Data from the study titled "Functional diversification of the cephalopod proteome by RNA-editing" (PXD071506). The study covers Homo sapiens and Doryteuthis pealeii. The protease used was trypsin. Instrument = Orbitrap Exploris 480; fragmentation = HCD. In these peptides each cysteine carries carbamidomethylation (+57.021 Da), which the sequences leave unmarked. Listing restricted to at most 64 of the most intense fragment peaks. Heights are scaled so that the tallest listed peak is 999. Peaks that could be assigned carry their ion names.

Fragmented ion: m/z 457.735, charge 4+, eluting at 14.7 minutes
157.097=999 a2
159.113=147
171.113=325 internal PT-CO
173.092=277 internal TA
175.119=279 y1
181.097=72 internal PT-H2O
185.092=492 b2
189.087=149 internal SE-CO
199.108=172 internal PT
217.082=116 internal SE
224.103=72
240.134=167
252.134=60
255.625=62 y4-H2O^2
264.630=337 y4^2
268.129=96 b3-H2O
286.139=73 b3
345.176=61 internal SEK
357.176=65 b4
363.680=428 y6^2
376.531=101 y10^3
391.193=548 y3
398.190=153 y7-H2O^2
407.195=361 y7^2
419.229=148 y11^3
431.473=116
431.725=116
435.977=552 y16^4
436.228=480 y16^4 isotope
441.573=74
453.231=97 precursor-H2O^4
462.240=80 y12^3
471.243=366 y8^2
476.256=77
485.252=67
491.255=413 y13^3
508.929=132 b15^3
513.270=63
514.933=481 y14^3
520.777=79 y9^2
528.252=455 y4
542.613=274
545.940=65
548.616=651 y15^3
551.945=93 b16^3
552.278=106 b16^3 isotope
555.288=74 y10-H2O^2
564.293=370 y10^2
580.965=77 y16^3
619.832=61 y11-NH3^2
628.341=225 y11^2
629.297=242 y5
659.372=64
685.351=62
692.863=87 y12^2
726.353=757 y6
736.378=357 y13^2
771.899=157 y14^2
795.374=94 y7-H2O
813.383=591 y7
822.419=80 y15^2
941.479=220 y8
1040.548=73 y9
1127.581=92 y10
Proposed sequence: SPTASEKSVKSPTHSER [99%]
Molecular formula: C75H126N24O29; Matched intensity: 90%; Source protein: Neurofilament protein (NF220, Q25388); Protein positions: 779-795; Precursor neutral mass: 1826.911 Da